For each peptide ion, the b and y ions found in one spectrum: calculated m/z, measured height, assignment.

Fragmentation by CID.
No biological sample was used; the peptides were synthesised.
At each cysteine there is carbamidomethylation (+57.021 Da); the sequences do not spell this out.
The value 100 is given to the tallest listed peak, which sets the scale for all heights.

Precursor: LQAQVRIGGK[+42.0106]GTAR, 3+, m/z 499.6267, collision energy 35
242.150	19	b2
313.187	4	b3
348.711	1	b6++
404.225	2	y4
433.764	1	b8++
441.246	2	b4
462.275	3	b9++
479.283	9	y9++
528.817	12	y10++
540.314	2	b5
547.327	1	b10++
592.847	22	y11++
628.365	100	y12++
631.352	1	y6
688.374	2	y7
692.394	9	y13++

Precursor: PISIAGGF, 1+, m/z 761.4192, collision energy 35
223.108	5	y2
280.129	61	y3
298.176	23	b3
351.166	59	y4
411.260	37	b4
464.250	100	y5
482.297	87	b5
539.319	19	b6
551.282	84	y6
596.340	55	b7
664.366	7	y7

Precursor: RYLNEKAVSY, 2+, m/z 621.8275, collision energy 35
182.081	4	y1
269.113	27	y2
320.172	5	b2
368.182	8	y3
402.722	12	b6++
405.703	4	y7++
433.256	20	b3
438.240	56	b7++
487.775	100	b8++
531.291	33	b9++
547.299	24	b4
567.314	7	y5
676.341	48	b5
696.356	2	y6
804.436	52	b6
810.399	2	y7
875.473	35	b7
974.542	31	b8
1086.547	2	y9

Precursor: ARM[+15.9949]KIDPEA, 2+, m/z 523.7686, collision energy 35
219.098	2	y2
228.146	3	b2
316.150	79	y3
366.197	3	b6++
414.723	3	b7++
431.177	7	y4
479.245	42	b8++
488.250	7	y8++
503.276	2	b4
616.360	8	b5
731.387	100	b6

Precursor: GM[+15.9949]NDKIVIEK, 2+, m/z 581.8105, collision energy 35
205.064	10	b2
276.155	44	y2
319.107	5	b3
365.247	3	y6++
389.239	79	y3
434.134	23	b4
444.236	5	b8++
479.782	49	y8++
488.308	56	y4
508.758	15	b9++
553.300	36	y9++
562.229	21	b5
601.392	33	y5
675.313	41	b6
729.487	49	y6
774.381	90	b7
844.514	18	y7
887.466	100	b8
958.557	33	y8
1016.508	77	b9

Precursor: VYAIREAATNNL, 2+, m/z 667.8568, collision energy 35
246.145	5	y2
263.139	9	b2
334.176	8	b3
360.188	8	y3
402.224	2	b7++
444.730	3	y8++
447.260	3	b4
461.235	31	y4
488.267	2	b9++
501.272	2	y9++
532.273	28	y5
536.791	13	y10++
545.288	6	b10++
602.309	55	b11++
603.361	100	b5
618.323	3	y11++
732.404	16	b6
803.441	56	b7
874.478	68	b8
888.453	10	y8
975.526	35	b9
1001.537	4	y9
1072.575	11	y10
1089.569	12	b10

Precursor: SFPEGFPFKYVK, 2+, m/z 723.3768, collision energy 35
235.108	1	b2
409.245	1	y3
493.279	1	y8++
519.258	1	b9++
557.800	1	y9++
606.327	100	y10++
665.293	2	b6
679.861	4	y11++
781.461	9	y6
985.551	8	y8
1114.593	2	y9
1211.646	5	y10
1299.641	3	b11

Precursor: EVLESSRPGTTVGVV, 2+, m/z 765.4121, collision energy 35
274.176	2	y3
342.202	1	b3
373.245	2	y4
471.245	3	b4
474.292	6	y5
530.293	2	y11++
558.277	3	b5
575.340	1	y6
579.293	3	b11++
594.815	3	y12++
628.828	9	b12++
645.309	2	b6
651.357	14	y13++
657.338	31	b13++
700.891	1	y14++
706.873	100	b14++
729.414	89	y8
801.410	93	b7
885.515	8	y9
898.463	1	b8
955.484	2	b9
972.547	7	y10
1056.532	12	b10
1059.579	12	y11
1157.580	7	b11
1188.622	5	y12
1256.648	17	b12
1301.706	3	y13
1313.670	5	b13

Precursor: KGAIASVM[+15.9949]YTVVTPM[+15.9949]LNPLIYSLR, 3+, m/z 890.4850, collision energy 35
370.245	2	b4
375.235	6	y3
441.282	2	b5
469.244	2	b9++
519.768	2	b10++
528.314	2	b6
538.298	32	y4
569.302	11	b11++
618.344	2	y10++
618.836	17	b12++
627.382	2	b7
651.382	8	y5
666.871	100	y11++
669.360	48	b13++
717.887	46	b14++
764.466	4	y6
766.929	11	y13++
774.418	5	b8
791.404	7	b15++
816.463	5	y14++
847.946	11	b16++
861.519	33	y7
866.987	3	y15++
904.968	2	b17++
937.481	2	b9
953.494	2	b18++
975.562	15	y8
1010.036	2	b19++
1022.036	3	y17++
1038.529	7	b10
1066.578	31	b20++
1088.646	8	y9
1137.597	20	b11
1148.110	16	b21++
1150.605	1	y20++
1191.626	5	b22++
1235.682	5	y10
1236.666	24	b12
1332.734	56	y11
1337.713	35	b13
1433.782	10	y12
1434.766	12	b14
1532.850	5	y13

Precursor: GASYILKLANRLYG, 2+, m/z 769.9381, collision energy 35
352.187	1	y3
379.161	8	b4
403.730	10	y7++
459.276	3	b9++
467.777	2	y8++
492.245	22	b5
508.288	8	y4
516.298	15	b10++
524.319	5	y9++
580.861	7	y10++
594.348	22	b11++
605.329	22	b6
622.331	35	y5
650.890	38	b12++
662.393	12	y11++
693.368	71	y6
705.909	17	y12++
732.422	33	b13++
733.424	32	b7
741.427	18	y13++
806.452	100	y7
846.508	32	b8
917.545	18	b9
934.547	68	y8
1031.588	6	b10
1047.631	58	y9
1160.715	13	y10
1187.690	3	b11
1300.774	2	b12

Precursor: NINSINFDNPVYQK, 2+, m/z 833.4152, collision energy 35
275.171	5	y2
342.177	4	b3
429.209	8	b4
438.235	24	y3
537.303	1	y4
542.293	10	b5
634.356	41	y5
656.336	8	b6
719.852	41	y12++
748.399	27	y6
776.394	5	y13++
803.405	13	b7
863.426	37	y7
918.432	13	b8
1010.494	29	y8
1032.474	13	b9
1124.537	100	y9
1228.596	17	b11
1237.621	15	y10
1324.653	16	y11
1391.659	12	b12
1438.696	20	y12
1519.718	8	b13